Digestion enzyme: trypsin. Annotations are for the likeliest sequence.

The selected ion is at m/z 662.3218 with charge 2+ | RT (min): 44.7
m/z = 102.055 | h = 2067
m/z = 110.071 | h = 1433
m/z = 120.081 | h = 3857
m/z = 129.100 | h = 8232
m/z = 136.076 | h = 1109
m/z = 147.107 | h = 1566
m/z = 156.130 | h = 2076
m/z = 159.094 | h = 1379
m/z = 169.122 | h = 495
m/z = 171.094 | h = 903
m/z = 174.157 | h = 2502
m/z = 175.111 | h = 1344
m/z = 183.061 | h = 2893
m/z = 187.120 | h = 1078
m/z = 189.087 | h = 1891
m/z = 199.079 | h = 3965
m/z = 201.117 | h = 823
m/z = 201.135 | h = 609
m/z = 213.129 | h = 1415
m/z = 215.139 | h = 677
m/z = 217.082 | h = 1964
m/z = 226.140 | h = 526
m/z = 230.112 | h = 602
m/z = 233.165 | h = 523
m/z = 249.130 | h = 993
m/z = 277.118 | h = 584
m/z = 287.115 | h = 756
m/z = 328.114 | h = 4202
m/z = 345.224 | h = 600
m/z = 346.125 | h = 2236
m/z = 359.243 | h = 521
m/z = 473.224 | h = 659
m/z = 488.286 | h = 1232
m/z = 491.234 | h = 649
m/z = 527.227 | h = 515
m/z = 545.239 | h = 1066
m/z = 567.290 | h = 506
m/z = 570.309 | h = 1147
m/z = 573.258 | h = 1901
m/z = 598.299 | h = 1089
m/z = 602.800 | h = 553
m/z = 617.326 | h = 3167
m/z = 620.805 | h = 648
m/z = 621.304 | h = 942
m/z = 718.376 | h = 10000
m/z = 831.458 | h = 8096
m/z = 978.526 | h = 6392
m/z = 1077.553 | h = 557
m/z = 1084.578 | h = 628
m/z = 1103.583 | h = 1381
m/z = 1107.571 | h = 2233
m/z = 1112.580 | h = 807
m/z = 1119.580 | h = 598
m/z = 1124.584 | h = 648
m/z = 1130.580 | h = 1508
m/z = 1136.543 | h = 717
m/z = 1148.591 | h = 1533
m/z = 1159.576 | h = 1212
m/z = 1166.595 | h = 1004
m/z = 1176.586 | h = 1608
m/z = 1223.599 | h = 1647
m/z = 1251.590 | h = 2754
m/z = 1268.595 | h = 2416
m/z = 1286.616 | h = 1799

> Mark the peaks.
102.06 → Imm-E
120.08 → Imm-F
189.09 → a2
217.08 → b2
328.11 → b3-18
346.13 → b3
359.24 → y3
473.22 → internal-LTEE
488.29 → y4
617.33 → y5
718.38 → y6
831.46 → y7
978.53 → y8
1107.57 → y9

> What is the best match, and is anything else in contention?
DTEFLTEELAR (prob. 99%)

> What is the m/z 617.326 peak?
For m/z 617.326, the assignment is y5: the last 5 residues (EELAR), charge 1+.

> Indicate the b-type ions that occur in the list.
b2 and b3.